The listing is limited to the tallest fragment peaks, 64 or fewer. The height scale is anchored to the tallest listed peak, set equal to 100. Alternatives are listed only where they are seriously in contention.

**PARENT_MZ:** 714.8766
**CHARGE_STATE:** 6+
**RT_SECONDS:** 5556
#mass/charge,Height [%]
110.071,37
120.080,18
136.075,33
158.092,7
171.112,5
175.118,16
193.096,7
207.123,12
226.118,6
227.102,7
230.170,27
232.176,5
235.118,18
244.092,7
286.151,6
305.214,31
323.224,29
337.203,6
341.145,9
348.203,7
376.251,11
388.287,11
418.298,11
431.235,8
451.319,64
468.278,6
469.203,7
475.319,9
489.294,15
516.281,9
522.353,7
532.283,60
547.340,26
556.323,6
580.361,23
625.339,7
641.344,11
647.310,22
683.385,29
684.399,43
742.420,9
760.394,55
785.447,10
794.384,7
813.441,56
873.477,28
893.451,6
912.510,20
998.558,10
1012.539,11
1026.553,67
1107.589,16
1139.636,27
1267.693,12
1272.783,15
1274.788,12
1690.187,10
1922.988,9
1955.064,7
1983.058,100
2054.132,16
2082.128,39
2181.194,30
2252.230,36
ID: (tmtpro)-LEHEVNIQFPDK(tmtpro)DDGNQPQDQITITGYEK(tmtpro)
How sure: probable
Molecular formula: C170[13C]21H298N42[15N]6O62
Matched intensity: 39%
Backbone bonds with an ion: 10 of 28
Protein's organism: Mus musculus
Measured neutral mass: 4283.216 Da
Order not shown by the fragments: F9-Y27
Peaks accounted for:
m/z 451.32: y1
m/z 580.36: y2
m/z 418.30: b1
m/z 547.34: b2
m/z 684.40: b3
m/z 813.44: b4
m/z 912.51: b5
m/z 1026.55: b6
m/z 1139.64: b7
m/z 1267.69: b8
m/z 785.45: a4
m/z 998.56: a6
m/z 341.15: PQD internal
m/z 469.20: QPQD internal
m/z 110.07: immonium H
m/z 120.08: immonium F
m/z 136.08: immonium Y
m/z 305.21: intact tag

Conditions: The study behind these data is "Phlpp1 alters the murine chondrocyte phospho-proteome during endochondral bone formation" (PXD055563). Source species: Mus musculus. Experimental condition: material: chondrocytes; extract: total protein (unenriched); fraction: 10. The proteins underwent trypsin digestion. Measured on Orbitrap Fusion Lumos.